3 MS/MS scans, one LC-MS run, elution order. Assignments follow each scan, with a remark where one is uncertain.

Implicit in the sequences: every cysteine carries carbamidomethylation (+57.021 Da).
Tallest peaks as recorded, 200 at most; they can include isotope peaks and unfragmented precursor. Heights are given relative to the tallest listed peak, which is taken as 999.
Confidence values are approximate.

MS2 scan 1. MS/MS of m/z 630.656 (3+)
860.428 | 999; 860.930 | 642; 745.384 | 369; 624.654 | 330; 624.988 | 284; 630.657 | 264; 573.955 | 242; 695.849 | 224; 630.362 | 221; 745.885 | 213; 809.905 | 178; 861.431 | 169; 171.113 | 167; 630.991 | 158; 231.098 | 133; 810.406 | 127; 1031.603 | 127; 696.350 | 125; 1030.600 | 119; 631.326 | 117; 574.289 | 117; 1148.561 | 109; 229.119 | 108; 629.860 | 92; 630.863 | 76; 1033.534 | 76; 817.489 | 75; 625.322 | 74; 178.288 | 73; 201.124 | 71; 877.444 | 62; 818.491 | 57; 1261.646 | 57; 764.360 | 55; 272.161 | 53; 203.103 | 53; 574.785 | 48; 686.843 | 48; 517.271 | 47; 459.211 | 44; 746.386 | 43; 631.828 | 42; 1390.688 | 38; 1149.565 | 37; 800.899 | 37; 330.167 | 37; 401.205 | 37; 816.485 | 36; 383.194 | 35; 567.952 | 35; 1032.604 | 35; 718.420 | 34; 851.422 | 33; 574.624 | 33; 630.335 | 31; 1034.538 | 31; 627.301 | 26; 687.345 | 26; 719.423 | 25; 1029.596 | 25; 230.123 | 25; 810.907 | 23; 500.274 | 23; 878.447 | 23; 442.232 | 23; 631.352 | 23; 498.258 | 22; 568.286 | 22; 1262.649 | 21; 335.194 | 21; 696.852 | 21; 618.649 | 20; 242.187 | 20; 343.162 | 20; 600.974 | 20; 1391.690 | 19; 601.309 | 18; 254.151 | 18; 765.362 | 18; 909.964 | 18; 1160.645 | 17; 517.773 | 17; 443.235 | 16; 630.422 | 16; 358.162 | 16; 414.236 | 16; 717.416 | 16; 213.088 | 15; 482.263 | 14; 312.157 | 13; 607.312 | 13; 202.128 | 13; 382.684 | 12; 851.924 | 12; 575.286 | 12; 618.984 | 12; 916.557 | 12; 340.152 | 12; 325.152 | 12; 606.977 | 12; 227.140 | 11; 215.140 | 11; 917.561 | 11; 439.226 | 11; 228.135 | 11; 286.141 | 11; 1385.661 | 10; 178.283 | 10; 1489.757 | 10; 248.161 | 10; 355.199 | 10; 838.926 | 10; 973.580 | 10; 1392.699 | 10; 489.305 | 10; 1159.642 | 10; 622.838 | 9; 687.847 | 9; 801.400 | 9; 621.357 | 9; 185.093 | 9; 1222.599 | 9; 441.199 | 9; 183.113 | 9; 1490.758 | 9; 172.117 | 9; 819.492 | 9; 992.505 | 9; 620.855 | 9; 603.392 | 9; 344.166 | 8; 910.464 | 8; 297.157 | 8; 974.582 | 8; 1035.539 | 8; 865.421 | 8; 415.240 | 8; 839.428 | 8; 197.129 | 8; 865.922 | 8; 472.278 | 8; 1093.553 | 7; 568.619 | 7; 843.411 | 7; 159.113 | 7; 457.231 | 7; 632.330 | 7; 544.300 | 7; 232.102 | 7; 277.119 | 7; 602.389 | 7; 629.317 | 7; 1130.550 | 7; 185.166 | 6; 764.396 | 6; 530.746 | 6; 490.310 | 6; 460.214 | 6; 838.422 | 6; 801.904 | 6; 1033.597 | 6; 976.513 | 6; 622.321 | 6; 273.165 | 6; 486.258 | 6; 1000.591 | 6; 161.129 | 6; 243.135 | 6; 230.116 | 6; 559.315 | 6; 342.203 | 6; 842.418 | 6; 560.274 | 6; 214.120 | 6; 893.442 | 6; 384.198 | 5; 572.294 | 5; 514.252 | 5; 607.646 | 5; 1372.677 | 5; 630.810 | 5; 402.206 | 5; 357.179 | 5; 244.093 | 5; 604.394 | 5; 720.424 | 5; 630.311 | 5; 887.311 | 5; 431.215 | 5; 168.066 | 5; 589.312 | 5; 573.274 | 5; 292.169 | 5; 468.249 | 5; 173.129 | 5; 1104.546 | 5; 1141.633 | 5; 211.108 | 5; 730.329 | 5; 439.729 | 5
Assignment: AVTEVEIDGVLHEYSTK, almost certain, 99%
Source protein: DNA-directed RNA polymerase subunit alpha (rpoA, P0A7Z6) | Neutral mass: 1888.946 Da | Cleavage: one end was not made by the enzyme
Peak annotations: y2 (248.161), y3 (335.194), y4 (498.258), y5 (627.301), y6 (764.360), y6²⁺ (382.684), y7 (877.444), y7²⁺ (439.226), y8 (976.513), y9 (1033.534), y9²⁺ (517.271), y10 (1148.561), y11 (1261.646), y12 (1390.688), y12²⁺ (695.849), y13 (1489.757), y13²⁺ (745.384), y14²⁺ (809.905), y15²⁺ (860.428), y15³⁺ (573.955), y16²⁺ (909.964), y16³⁺ (606.977), b2 (171.113), b3 (272.161), b4 (401.205), b5 (500.274), y10-H2O (1130.550), y11-H2O²⁺ (622.321), y12-H2O (1372.677), y12-H2O²⁺ (686.843), y14-H2O²⁺ (800.899), y15-H2O²⁺ (851.422), b3-H2O (254.151), b4-H2O (383.194), b5-H2O (482.263), a5 (472.278), parent-H2O³⁺ (624.654), parent³⁺ (630.657), internal-VT-CO (173.129), internal-VT-H2O (183.113), internal-VT (201.124), internal-TE-CO (203.103), internal-EV-H2O (211.108), internal-TE-H2O (213.088), internal-EI-CO (215.140), internal-EV (229.119), internal-TE (231.098), internal-EI (243.135), internal-IDG (286.141), internal-VTE-H2O (312.157), internal-VTE (330.167), internal-EVE-H2O (340.152), internal-VEI (342.203), internal-EVE (358.162), internal-VEID (457.231), internal-TEVE (459.211), b2 M+1 (172.117), internal-VT M+1 (202.128), internal-EV M+1 (230.123), internal-TE M+1 (232.102), b3 M+1 (273.165), b4-H2O M+1 (384.198), b4 M+1 (402.206), y7²⁺ M+1 (439.729), internal-TEVE M+1 (460.214), y9²⁺ M+1 (517.773), y15³⁺ M+1 (574.289), y15³⁺ M+2 (574.624), y16³⁺ M+1 (607.312), y16³⁺ M+2 (607.646), parent-H2O³⁺ M+1 (624.988), parent-H2O³⁺ M+2 (625.322), parent³⁺ M+1 (630.991), parent³⁺ M+2 (631.326), y12-H2O²⁺ M+1 (687.345), y12-H2O²⁺ M+2 (687.847), y12²⁺ M+1 (696.350), y12²⁺ M+2 (696.852), y13²⁺ M+1 (745.885), y13²⁺ M+2 (746.386), y6 M+1 (765.362), y14-H2O²⁺ M+1 (801.400), y14-H2O²⁺ M+2 (801.904), y14²⁺ M+1 (810.406), y14²⁺ M+2 (810.907), y15-H2O²⁺ M+1 (851.924), y15²⁺ M+1 (860.930), y15²⁺ M+2 (861.431), y7 M+1 (878.447), y16²⁺ M+1 (910.464), y9 M+1 (1034.538), y9 M+2 (1035.539), y10 M+1 (1149.565), y11 M+1 (1262.649), y12 M+1 (1391.690), y12 M+2 (1392.699), y13 M+1 (1490.758)

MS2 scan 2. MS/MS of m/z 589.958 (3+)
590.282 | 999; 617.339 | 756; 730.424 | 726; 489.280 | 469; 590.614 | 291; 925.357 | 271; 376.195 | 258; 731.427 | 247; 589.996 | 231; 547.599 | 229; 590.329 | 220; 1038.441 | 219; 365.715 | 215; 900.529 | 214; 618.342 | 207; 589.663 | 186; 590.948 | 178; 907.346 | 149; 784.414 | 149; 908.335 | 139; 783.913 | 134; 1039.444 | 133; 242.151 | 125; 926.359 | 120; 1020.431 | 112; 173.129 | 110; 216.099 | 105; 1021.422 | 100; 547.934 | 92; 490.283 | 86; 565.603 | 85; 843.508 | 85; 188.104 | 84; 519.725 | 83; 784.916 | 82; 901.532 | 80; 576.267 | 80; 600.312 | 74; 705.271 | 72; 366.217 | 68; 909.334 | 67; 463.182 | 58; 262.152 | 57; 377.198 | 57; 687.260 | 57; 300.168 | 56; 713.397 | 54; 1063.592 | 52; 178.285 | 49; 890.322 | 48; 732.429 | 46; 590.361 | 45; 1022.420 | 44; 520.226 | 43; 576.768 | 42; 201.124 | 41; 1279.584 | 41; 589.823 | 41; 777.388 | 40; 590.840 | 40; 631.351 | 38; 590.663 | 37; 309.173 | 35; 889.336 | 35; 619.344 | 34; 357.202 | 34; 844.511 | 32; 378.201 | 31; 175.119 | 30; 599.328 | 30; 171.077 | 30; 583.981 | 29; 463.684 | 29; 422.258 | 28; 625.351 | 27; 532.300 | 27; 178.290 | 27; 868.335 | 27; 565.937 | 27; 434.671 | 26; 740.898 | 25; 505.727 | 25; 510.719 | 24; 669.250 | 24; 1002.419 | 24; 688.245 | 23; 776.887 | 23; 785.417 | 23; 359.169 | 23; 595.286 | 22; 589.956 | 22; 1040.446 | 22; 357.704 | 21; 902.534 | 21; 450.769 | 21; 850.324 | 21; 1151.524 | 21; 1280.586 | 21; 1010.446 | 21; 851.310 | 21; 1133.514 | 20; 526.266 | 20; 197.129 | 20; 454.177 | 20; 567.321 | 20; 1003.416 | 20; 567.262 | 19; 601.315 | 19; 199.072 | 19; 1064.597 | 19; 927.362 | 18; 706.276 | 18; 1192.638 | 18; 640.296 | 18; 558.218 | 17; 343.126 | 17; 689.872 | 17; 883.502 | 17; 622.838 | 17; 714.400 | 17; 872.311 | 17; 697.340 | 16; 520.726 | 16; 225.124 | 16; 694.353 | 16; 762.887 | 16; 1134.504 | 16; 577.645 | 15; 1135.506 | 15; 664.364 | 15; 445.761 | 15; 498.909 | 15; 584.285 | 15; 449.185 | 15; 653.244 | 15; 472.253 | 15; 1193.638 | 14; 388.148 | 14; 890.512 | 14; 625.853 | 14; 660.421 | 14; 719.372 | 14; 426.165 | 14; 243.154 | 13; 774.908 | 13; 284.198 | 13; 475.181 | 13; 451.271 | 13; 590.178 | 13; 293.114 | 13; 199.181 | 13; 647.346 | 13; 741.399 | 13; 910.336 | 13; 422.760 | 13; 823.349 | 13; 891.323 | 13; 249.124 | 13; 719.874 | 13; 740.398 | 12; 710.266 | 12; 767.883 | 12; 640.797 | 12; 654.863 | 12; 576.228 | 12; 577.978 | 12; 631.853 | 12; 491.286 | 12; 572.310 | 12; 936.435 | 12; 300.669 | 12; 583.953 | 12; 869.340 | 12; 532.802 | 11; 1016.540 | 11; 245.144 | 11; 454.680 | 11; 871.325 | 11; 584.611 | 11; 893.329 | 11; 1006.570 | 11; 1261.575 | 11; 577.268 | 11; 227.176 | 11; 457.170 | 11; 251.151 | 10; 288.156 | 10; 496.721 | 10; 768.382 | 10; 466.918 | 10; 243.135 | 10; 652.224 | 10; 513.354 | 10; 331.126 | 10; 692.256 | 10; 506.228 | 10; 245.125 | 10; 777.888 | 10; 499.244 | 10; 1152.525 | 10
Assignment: unknown
Neutral mass: 1766.852 Da

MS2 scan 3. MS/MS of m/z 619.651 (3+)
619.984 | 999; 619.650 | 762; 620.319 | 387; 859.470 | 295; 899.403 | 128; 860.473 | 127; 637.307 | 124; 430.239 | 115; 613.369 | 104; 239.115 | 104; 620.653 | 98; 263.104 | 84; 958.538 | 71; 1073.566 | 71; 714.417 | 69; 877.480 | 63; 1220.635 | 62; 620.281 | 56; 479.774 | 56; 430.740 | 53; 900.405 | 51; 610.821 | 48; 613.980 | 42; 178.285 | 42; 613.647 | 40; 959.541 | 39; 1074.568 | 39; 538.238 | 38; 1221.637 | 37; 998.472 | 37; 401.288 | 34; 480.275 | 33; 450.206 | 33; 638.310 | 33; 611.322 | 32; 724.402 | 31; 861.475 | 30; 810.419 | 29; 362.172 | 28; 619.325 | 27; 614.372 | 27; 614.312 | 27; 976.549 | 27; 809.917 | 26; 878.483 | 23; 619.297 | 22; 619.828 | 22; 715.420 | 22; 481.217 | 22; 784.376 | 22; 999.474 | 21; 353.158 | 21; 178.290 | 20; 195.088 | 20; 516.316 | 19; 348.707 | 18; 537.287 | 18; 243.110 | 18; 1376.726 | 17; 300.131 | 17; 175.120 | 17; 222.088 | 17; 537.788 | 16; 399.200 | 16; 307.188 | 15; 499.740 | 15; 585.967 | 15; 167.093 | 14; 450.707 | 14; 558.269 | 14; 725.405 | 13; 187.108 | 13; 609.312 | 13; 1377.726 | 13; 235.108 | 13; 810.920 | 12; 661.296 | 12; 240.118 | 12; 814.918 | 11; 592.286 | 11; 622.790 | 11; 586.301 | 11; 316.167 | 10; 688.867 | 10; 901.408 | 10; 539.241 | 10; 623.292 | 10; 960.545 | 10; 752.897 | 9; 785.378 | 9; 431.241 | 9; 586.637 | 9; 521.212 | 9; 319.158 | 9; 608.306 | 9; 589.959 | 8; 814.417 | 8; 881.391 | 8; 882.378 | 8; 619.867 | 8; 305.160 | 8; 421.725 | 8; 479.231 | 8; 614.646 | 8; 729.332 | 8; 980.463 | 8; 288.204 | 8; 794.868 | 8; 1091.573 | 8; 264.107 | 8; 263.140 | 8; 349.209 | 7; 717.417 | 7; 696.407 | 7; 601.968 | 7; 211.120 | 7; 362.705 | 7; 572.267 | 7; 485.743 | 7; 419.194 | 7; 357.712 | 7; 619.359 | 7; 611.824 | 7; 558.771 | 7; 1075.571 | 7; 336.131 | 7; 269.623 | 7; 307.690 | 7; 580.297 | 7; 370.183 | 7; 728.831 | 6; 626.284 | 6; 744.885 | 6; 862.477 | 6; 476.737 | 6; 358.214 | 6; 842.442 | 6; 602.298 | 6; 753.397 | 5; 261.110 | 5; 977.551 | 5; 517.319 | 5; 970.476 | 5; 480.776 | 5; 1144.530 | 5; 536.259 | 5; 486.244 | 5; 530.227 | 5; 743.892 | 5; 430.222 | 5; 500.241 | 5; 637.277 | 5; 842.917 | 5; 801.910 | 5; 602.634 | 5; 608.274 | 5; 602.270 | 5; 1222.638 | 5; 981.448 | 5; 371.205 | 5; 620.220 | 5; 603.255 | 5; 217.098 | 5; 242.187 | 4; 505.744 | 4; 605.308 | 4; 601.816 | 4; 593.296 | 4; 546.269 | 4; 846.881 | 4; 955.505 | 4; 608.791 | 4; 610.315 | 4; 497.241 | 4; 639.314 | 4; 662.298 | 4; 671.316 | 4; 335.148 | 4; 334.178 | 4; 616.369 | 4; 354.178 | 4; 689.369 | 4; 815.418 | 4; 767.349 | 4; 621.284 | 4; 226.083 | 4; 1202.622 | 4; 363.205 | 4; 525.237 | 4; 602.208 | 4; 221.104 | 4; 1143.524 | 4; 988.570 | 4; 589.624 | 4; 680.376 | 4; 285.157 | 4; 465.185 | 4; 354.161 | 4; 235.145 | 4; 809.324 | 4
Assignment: unassigned
Neutral mass: 1855.931 Da

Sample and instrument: The analysed material came from Escherichia coli. Whole-cell cross-linking of E. coli, RpoB pull-down, digestion, peptide size-exclusion chromatography fractionation; LC-MS/MS on Orbitrap Fusion Lumos. Recorded for this sample: fraction: peptide SEC fraction 10. Enzyme used for proteolysis: trypsin. Acquisition: HCD on Orbitrap Fusion Lumos.